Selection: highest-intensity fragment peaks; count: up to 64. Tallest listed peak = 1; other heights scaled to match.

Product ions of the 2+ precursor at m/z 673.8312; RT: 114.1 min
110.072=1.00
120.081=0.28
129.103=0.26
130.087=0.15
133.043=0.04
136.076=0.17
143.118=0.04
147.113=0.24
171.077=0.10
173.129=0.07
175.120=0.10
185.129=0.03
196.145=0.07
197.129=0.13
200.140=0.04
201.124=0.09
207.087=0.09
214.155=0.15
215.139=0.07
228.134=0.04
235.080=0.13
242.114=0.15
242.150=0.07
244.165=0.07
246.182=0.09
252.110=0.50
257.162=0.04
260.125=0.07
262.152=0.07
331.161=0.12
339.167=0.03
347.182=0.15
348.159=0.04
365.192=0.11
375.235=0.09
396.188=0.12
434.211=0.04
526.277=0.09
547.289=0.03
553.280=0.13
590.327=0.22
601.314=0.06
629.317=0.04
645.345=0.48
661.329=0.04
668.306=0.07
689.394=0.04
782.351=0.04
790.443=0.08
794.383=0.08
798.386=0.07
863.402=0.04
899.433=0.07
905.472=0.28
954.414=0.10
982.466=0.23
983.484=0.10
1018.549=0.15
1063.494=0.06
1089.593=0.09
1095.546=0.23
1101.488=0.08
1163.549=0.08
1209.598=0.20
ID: HNLSLNDC(cam)FVK
Estimated probability: 0.99
Mods: carbamidomethylation on C8
Chemical formula: C58H91N17O18S
Intensity explained: 53%
Peak annotations: 147.11 = y1, 246.18 = y2, 553.28 = y4, 668.31 = y5, 782.35 = y6, 982.47 = y8, 1095.55 = y9, 1209.60 = y10, 252.11 = b2, 365.19 = b3, 794.38 = b7, 954.41 = b8, 1101.49 = b9, 129.10 = y1-H2O, 130.09 = y1-NH3, 235.08 = b2-NH3, 347.18 = b3-H2O, 434.21 = b4-H2O, 173.13 = int LS-CO, 200.14 = int NL-CO, 201.12 = int LS, 228.13 = int NL, 110.07 = Imm-H, 120.08 = Imm-F, 133.04 = Imm-C(cam)
Probably co-isolated: QIGGGIQSITYTHNGDISR (3+, m/z 673.01): 175.12 = y1, 242.15 = b2, 262.15 = y2, 375.24 = y3, 547.29 = y5, 661.33 = y6, 798.39 = y7, 899.43 = y8, 1163.55 = y10

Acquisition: Sample source (organism): Homo sapiens. Conditions of this sample: strain: HEK293T; material: cells; method: Q Exactive, data-dependent MS/MS. Proteolysis: trypsin. Tandem mass spectra were obtained by HCD.